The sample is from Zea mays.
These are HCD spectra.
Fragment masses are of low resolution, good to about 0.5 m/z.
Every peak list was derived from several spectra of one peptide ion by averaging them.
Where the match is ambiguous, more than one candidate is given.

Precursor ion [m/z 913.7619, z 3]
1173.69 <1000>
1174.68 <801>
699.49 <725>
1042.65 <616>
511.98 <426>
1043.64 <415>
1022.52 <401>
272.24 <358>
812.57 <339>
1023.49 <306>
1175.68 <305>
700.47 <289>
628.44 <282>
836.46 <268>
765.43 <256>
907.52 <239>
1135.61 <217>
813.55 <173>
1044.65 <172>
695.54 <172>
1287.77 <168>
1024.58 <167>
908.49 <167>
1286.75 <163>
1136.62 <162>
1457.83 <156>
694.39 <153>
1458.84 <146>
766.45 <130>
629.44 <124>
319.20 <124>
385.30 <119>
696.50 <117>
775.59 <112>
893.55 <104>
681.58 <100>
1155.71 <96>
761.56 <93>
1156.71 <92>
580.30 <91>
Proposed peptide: PEHSENAAADLM[Oxidation]GNIMETIAENLPR (98%)
Modified residues: oxidation on M12
Theoretical neutral mass: 2738.2640 Da
Matched intensity: 83%
Bond coverage: 16 of 24
Order taken from the database: P1-E5, G13-N14, E17-T18, E21-N22, P24-R25
Ion assignments:
1173.69 <1000> <y10>
1174.68 <801> <y10 iso1>
699.49 <725> <y6>
1042.65 <616> <y9>
511.98 <426> <b10++>
1043.64 <415> <y9 iso1>
1022.52 <401> <b10>
272.24 <358> <y2>
812.57 <339> <y7>
1023.49 <306> <b10 iso1>
1175.68 <305> <none>
700.47 <289> <y6 iso1>
628.44 <282> <y5>
836.46 <268> <b8>
765.43 <256> <b7>
907.52 <239> <b9>
1135.61 <217> <b11>
813.55 <173> <y7 iso1>
1044.65 <172> <none>
695.54 <172> <none>
1287.77 <168> <none>
1024.58 <167> <none>
908.49 <167> <b9 iso1>
1286.75 <163> <y11>
1136.62 <162> <b11 iso1>
1457.83 <156> <y13>
694.39 <153> <b6>
1458.84 <146> <y13 iso1>
766.45 <130> <b7 iso1>
629.44 <124> <y5 iso1>
319.20 <124> <none>
385.30 <119> <y3>
696.50 <117> <none>
775.59 <112> <none>
893.55 <104> <none>
681.58 <100> <none>
1155.71 <96> <y10-H2O>
761.56 <93> <none>
1156.71 <92> <none>
580.30 <91> <b5>